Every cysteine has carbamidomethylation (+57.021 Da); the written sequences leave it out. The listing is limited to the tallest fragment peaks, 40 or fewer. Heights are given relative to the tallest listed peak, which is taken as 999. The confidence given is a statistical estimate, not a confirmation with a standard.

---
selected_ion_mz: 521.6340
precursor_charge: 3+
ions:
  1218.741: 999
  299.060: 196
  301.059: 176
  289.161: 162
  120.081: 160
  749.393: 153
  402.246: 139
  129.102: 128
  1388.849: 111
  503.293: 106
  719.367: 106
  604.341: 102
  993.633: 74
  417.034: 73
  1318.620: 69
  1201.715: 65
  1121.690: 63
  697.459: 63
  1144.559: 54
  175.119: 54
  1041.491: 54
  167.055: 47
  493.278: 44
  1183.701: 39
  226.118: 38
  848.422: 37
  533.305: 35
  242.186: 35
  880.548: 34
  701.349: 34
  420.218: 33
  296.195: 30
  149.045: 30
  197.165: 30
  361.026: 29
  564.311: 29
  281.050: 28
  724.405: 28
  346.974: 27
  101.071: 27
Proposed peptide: LKVLATAFDTTLGGR [confident, 99%]
Mods: none; Precursor error: -1.7 ppm; Explained intensity: 26%; Backbone bonds with an ion: 8 of 14; Source protein: Heat shock 70 kDa protein 4 (HSPA4, P34932); Residues: 220-234
Explained peaks: imm(F) at 120.08; y1 at 175.12; b2 at 242.19; y3 at 289.16; y4 at 402.25; y5 at 503.29; y6 at 604.34; b7 at 697.46; y7 at 719.37; y8-H2O at 848.42

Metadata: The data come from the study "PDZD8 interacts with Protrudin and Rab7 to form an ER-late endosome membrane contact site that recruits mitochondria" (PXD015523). In terms of species, the sample is from Homo sapiens. Sample details: strain: HCT116; material: cells; treatment: DSP crosslinking; extract: immunoprecipitation, on-bead tryptic digest. Proteins were proteolysed with trypsin. Run on Q Exactive Plus. Peaks come from MaxQuant's processed lists, in which most multiply charged fragments are given as 1+.